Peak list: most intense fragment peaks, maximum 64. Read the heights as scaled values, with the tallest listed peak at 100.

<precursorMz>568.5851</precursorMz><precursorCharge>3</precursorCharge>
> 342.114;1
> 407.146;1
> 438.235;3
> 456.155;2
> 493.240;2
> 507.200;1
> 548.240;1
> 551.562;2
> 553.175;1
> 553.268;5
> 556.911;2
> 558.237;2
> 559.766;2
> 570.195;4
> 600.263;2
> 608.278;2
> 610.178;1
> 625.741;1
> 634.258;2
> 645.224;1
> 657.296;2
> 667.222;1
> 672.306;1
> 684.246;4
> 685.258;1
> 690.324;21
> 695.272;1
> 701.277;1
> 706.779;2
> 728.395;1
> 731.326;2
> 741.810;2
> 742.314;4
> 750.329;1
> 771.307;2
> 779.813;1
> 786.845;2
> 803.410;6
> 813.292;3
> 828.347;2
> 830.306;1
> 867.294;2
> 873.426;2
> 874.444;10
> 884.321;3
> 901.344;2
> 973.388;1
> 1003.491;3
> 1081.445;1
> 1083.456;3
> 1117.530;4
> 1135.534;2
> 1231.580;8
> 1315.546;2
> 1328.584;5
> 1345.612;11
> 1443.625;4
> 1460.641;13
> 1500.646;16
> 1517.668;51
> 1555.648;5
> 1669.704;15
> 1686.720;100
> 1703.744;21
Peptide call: WGDNNNEAIHDYAGK
Estimated confidence: 99%
PTMs: none | Calculated mass: 1702.7336 Da | Precursor error: -0.1 ppm
Peaks accounted for: 438.24 is y4+ | 456.16 is b4-NH3+ | 493.24 is y9-H2O++ | 553.27 is y5+ | 570.20 is b5-NH3+ | 672.31 is y6-H2O+ | 684.25 is b6-NH3+ | 690.32 is y6+ | 701.28 is b6+ | 706.78 is b12-NH3++ | 741.81 is b13-H2O++ | 750.33 is y14-H2O++ | 803.41 is y7+ | 813.29 is b7-NH3+ | 830.31 is b7+ | 874.44 is y8+ | 884.32 is b8-NH3+ | 901.34 is b8+ | 1003.49 is y9+ | 1117.53 is y10+ | 1231.58 is y11+ | 1328.58 is y12-NH3+ | 1345.61 is y12+ | 1443.63 is y13-NH3+ | 1460.64 is y13+ | 1500.65 is y14-NH3+ | 1517.67 is y14+ | 1703.74 is p+

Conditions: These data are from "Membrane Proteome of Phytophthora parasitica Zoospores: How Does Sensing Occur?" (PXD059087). The biological source of the sample is Phytophthora nicotianae. Experimental condition: material: zoospore flagella membrane fraction; time: zoospore stage; medium: V8 liquid medium, then 2% water agar for 7 days, zoospores released in water; extract: membrane-enriched (Mem-PER), SDS-PAGE gel band in-gel tryptic digest. For digestion, trypsin was used. Tandem mass spectra were obtained on timsTOF Pro.